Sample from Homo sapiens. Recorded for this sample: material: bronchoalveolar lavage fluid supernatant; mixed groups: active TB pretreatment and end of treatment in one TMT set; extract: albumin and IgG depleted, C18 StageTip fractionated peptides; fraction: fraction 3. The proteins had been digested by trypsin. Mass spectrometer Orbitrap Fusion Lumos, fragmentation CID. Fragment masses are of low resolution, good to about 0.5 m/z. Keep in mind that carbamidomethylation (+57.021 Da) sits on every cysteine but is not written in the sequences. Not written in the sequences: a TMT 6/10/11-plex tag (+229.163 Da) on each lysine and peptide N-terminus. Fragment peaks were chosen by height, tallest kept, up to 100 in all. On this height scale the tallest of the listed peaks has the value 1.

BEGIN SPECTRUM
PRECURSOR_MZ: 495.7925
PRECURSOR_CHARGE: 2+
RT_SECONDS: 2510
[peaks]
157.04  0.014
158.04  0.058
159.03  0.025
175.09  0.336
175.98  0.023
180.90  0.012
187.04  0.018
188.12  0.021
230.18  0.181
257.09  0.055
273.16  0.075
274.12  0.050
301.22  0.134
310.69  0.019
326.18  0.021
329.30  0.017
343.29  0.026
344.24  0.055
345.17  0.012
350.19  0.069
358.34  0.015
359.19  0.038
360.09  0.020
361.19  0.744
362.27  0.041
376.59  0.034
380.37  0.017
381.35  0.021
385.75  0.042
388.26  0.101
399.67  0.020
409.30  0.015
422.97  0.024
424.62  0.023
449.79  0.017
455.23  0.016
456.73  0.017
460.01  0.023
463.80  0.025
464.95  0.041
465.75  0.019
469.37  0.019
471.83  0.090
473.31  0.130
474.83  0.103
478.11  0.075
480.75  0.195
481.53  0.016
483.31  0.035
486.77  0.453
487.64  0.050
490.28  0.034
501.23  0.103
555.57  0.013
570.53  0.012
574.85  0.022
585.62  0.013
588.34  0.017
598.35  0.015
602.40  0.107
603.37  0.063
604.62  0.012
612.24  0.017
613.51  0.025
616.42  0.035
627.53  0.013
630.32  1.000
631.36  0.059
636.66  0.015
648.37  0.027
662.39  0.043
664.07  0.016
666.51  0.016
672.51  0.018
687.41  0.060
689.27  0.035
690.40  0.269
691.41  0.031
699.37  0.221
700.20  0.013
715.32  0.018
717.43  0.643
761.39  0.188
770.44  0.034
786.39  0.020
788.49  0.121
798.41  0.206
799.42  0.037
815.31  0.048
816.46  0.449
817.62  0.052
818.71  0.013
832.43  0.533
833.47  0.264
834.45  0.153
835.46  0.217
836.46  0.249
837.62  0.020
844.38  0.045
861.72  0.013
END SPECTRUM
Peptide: ASLESVR
Conf.: 70%
Competing matches: something unlisted (30%)
Assigned peaks:
158.04	y1-17
175.09	y1
273.16	a1
301.22	b1
343.29	y3-18
344.24	y3-17
361.19	y3
362.27	y3 13C
388.26	b2
473.31	a3
483.31	b3-18
486.77	precursor-18(2+)
490.28	y4
501.23	b3
602.40	a4
630.32	b4
631.36	b4 13C
690.40	y6
691.41	y6 13C
699.37	b5-18
700.20	b5-18 13C
717.43	b5
788.49	a6
798.41	b6-18
799.42	b6-18 13C
816.46	b6
817.62	b6 13C